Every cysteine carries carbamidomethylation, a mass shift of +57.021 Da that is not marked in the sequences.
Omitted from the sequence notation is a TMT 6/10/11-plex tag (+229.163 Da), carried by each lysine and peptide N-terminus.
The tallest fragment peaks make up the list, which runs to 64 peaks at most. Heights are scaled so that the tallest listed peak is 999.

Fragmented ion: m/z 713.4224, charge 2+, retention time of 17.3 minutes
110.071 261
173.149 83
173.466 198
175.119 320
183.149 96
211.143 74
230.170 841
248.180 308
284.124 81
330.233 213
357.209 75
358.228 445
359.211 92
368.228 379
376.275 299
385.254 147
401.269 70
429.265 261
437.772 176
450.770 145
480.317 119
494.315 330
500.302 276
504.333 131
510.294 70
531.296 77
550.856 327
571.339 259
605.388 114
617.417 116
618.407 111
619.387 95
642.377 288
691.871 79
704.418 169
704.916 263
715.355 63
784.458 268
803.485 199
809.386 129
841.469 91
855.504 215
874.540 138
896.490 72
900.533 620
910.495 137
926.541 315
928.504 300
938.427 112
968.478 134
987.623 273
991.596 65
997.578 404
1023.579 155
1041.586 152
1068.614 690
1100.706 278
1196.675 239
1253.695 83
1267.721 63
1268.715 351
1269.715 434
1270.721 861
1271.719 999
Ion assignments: 175.12 [y1]; 385.25 [y3]; 855.50 [y9]; 926.54 [y10]; 997.58 [y11]; 1068.61 [y12]; 358.23 [b1]; 429.27 [b2]; 500.30 [b3]; 571.34 [b4]; 642.38 [b5]; 841.47 [b8]; 928.50 [b9]; 1041.59 [b10]; 368.23 [y3-NH3]; 910.50 [b9-H2O]; 1023.58 [b10-H2O]; 330.23 [a1]; 401.27 [a2]; 704.42 [precursor-H2O++]; 230.17 [intact tag]; 704.92 [precursor-H2O++ iso1]
What it could be:
  QAAAAAAGSLPIR, confident
Modifications: only the fixed ones
Explained intensity: 42%
Cleavages seen: 9 of 12
Source protein: Eukaryotic translation initiation factor 3 subunit A (TIF32, G0SHB1)
Taxon: Chaetomium thermophilum

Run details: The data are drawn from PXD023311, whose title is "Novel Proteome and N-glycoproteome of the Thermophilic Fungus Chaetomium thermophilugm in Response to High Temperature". The sample was obtained from Thermochaetoides thermophila. Digestion enzyme: trypsin. Instrument = Q Exactive Plus; fragmentation = HCD.